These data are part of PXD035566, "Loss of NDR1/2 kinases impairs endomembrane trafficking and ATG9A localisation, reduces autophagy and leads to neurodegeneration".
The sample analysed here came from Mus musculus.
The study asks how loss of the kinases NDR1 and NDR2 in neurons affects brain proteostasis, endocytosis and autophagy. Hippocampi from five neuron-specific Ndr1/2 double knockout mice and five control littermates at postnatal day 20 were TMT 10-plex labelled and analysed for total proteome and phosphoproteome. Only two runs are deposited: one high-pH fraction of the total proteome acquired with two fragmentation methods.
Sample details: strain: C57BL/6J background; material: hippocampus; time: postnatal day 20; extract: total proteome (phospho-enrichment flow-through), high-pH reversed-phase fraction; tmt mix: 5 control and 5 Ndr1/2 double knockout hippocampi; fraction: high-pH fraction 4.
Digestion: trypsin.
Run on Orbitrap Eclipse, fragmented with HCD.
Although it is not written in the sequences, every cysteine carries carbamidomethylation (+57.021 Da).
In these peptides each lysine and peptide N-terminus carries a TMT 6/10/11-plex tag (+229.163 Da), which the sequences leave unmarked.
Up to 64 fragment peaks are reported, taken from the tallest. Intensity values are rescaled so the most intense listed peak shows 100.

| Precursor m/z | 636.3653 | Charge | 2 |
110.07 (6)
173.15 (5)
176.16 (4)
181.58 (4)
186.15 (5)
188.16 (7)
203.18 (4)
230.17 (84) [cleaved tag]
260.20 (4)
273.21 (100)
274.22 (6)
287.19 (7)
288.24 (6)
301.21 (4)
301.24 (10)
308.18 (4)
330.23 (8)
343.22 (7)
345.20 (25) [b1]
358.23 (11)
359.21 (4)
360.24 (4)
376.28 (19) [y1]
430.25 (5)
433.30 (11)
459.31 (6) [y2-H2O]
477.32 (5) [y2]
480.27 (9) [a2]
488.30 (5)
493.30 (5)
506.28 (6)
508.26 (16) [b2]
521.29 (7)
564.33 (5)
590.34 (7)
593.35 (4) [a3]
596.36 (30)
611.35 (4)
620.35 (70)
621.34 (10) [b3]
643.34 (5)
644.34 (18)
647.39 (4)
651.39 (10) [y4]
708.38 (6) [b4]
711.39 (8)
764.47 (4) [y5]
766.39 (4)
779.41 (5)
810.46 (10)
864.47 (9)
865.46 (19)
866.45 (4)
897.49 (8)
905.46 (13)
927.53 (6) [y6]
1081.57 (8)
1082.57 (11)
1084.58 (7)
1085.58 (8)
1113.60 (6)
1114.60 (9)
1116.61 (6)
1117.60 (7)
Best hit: DYLSSTK, 0.99
Mods: only the fixed ones
Formula: C51[13C]8H96N10[15N]2O18
Backbone bonds with an ion: 6 of 6
Source protein: Reticulon-3 (Rtn3, Q9ES97)
Observed mass: 1270.716 Da
Stretches of unproven order: none